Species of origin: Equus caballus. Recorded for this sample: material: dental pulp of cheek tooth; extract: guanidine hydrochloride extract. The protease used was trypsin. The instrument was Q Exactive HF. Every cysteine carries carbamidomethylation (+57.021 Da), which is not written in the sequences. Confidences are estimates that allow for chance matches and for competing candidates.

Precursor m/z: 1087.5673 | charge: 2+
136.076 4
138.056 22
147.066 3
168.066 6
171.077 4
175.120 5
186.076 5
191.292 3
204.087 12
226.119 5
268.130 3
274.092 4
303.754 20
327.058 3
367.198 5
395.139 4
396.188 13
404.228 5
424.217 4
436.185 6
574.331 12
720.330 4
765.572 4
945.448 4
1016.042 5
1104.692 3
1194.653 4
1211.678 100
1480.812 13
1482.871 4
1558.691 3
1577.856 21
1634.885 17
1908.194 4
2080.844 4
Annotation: 171.08 [P(ox)G internal], 175.12 [y1], 226.12 [PQ internal], 268.13 [P(ox)GP internal], 367.20 [PP(ox)GV internal], 396.19 [P(ox)GPQ internal], 404.23 [y4], 574.33 [y6], 945.45 [b11-H2O], 1194.65 [y13-NH3], 1211.68 [y13], 1480.81 [y16], 1577.86 [y17], 1634.89 [y18]
First choice: GSP(ox)GPQGPP(ox)GVP(ox)GPSGLIGITGAR
ID confidence: 0.30
Runners-up: anything else (0.70)
Observed mass: 2173.120 Da